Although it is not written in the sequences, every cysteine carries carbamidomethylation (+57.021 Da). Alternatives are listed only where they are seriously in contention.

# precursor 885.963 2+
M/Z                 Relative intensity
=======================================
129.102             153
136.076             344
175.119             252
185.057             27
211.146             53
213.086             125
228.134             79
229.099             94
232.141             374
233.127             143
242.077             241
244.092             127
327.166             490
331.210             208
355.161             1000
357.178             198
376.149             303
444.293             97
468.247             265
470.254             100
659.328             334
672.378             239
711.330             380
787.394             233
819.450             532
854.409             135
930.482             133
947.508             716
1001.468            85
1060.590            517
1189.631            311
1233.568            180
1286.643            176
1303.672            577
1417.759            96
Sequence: SN[-17.0265]GLLNEIQFNNLVGR [70%]; other [30%]
Matched peaks: 175.119 (y1); 185.057 (b2); 228.134 (LN internal); 232.141 (y2); 242.077 (b3); 244.092 (NE internal); 327.166 (a4); 331.210 (y3); 355.161 (b4); 357.178 (LNE internal); 444.293 (y4); 468.247 (b5); 672.378 (y6); 711.330 (b7); 819.450 (y7); 930.482 (y8-17); 947.508 (y8); 1060.590 (y9); 1189.631 (y10); 1286.643 (y11-17); 1303.672 (y11)

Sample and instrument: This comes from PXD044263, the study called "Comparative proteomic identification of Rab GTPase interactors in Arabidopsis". Sample organism: Arabidopsis thaliana. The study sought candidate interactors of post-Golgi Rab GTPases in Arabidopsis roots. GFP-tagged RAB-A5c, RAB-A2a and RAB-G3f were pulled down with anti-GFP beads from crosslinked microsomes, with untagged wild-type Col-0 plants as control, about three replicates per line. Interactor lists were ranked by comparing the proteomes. Recorded for this sample: strain: Col-0; material: roots; treatment: naphthyl acetic acid; dose: 5 µM; time: 3 days after treatment (17 days growth); medium: 0.3x Murashige and Skoog, 1% sucrose, liquid; extract: anti-GFP co-immunoprecipitation of crosslinked microsomes. The peptides come from proteins digested with trypsin. Mass spectrometer: Q Exactive.